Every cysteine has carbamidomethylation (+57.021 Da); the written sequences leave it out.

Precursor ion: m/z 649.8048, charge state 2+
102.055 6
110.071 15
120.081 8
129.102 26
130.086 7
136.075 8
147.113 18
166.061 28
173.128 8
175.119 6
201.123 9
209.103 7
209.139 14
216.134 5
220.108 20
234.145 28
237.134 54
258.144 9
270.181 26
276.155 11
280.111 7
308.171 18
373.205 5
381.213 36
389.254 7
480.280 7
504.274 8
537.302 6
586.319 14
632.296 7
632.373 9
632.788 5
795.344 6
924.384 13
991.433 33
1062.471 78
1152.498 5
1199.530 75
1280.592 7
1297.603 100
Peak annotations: 147.113 -> y1 | 276.155 -> y2 | 991.433 -> y8 | 1062.471 -> y9 | 1199.530 -> y10 | 237.134 -> b2 | 308.171 -> b3 | 795.344 -> b7 | 924.384 -> b8 | 1152.498 -> b10 | 129.102 -> y1-H2O | 130.086 -> y1-NH3 | 258.144 -> y2-H2O | 209.139 -> a2 | 209.103 -> int HA | 102.055 -> imm(E) | 110.071 -> imm(H)
Best hit: VHAGEWDEVEK - very strong, 99%
Formula: C57H83N15O20 | Monoisotopic mass: 1297.5939 Da | Error: +0.9 ppm | Share of listed intensity explained: 52% | Precursor neutral mass: 1297.595 Da | Order not fixed by the main ion series: G4-D7

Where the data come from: Organism of origin: Nicotiana benthamiana. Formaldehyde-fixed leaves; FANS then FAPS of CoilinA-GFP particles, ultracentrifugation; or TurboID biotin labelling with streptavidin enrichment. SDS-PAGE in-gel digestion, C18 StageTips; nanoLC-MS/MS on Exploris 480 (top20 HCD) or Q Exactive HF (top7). Conditions of this sample: material: leaf nuclear fractions and isolated Cajal bodies; extract: fluorescence-activated sorted nuclei and particles, crosslink reversed; method: label-free, Orbitrap Exploris 480, top20 HCD; pooled peak list. Proteolysis: trypsin. Fragments with a clear isotope pattern were recalculated as singly charged ions.